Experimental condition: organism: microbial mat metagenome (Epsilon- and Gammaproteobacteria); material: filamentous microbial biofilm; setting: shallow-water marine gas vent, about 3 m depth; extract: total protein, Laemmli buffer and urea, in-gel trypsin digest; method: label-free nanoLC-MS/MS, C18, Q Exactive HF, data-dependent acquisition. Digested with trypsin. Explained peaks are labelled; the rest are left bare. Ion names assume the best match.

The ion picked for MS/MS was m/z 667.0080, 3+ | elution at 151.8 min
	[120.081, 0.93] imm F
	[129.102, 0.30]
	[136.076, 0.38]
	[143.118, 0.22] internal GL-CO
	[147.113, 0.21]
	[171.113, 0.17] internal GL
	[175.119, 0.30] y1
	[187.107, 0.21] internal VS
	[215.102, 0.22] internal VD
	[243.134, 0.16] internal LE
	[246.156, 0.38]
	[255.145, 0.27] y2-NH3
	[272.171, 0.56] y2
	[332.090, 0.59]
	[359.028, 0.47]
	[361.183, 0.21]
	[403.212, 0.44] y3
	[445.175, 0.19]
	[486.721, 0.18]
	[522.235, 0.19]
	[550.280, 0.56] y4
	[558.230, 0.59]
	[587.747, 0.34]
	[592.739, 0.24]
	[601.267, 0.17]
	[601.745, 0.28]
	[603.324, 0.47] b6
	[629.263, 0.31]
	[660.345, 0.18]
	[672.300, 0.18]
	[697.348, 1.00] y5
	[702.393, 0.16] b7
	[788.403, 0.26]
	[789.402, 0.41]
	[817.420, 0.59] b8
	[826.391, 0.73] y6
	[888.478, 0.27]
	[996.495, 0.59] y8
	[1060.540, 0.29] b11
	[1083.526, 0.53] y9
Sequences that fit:
1) NKGGFVVDVSGLEFFMPR - 99%
PTMs: none | Calculated mass: 1998.0033 Da | Precursor error: -0.6 ppm | Order taken from the database: N1-V6